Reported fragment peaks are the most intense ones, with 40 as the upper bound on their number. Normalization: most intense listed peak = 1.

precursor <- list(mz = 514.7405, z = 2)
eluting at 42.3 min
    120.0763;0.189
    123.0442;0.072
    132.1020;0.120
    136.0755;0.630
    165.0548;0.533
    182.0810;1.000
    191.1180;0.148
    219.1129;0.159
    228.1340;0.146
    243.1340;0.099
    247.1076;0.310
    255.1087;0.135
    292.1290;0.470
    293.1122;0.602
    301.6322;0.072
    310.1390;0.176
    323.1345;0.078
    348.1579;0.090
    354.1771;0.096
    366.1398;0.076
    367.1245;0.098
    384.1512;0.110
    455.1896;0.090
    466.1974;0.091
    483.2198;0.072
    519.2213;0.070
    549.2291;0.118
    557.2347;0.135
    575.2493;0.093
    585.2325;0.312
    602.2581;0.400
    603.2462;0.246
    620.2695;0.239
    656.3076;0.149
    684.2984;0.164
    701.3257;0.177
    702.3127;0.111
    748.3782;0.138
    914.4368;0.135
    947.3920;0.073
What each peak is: Y immonium 136.0755, y1 182.0810, a2 191.1180, b2 219.1129, int. VQ 228.1340, y2-H2O 292.1290, y2-NH3 293.1122, y2 310.1390, b3 348.1579, b5 519.2213, b6-H2O 602.2581, b6-NH3 603.2462, b6 620.2695, b7-H2O 701.3257, b7-NH3 702.3127
Best hit: FAENGTVQY
Est. probability: 0.99
Mods: none | Neutral mass: 1027.466 Da

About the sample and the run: Origin (species): Homo sapiens. Recorded for this sample: strain: C1R.B*35:01; material: B-lymphoblastoid cells; genotype: transfected with HLA-B*35:01; treatment: uninfected; extract: HLA class I peptides immunopurified with W6/32 antibody; fraction: pool 1. The peptides under study were measured in the absence of a protease digestion step. These spectra were measured on Q Exactive.